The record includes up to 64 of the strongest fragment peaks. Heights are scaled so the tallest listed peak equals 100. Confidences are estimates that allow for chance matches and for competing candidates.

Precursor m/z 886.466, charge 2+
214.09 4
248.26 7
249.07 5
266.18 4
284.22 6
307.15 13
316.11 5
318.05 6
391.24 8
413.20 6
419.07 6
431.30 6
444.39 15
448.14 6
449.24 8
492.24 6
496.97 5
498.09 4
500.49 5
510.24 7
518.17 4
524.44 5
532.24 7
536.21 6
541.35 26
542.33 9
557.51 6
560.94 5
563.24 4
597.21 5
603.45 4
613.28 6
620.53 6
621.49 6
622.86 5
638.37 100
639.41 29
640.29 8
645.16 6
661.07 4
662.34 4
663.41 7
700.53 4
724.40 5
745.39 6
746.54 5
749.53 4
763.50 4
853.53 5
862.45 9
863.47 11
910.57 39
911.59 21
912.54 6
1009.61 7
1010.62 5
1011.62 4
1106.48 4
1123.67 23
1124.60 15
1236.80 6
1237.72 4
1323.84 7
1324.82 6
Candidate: VTTM[Oxidation]SINVGSQPPPVTK
Estimated confidence: very high, 99%
Runners-up: none found
Calculated mass: 1770.9186 Da
Share of listed intensity explained: 65%
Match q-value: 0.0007
Order not shown by the fragments: V1-M4, S10-Q11, P14-V15, T16-K17
Peak assignments:
638.37  y6
910.57  y9
639.41  y6 isotope
541.35  y5
1123.67  y11
911.59  y9 isotope
1124.60  y11 isotope
444.39  y4
862.45  b8
542.33  y5 isotope
449.24  b4
1009.61  y10
248.26  y2
1323.84  y13
1236.80  y12
284.22  b3-H2O
536.21  b5
431.30  b4-H2O
745.39  b7-H2O
1324.82  y13 isotope
620.53  y6-H2O
1010.62  y10 isotope
853.53  y8
524.44  y5-NH3
1237.72  y12 isotope
749.53  y7-NH3
763.50  b7

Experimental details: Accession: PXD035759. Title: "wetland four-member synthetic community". Experimental condition: organism: Ruminiclostridium cellulolyticum + Desulfovibrio vulgaris + Methanospirillum hungatei + Methanosaeta concilii; strain: H10 + Hildenborough + JF-1 + GP6; material: cells (quad-culture cell pellet); medium: modified VM medium with 10 g/L cellulose. Enzyme: trypsin. Instrument: LTQ Orbitrap Elite, HCD. Fragment m/z values are accurate only to about 0.5.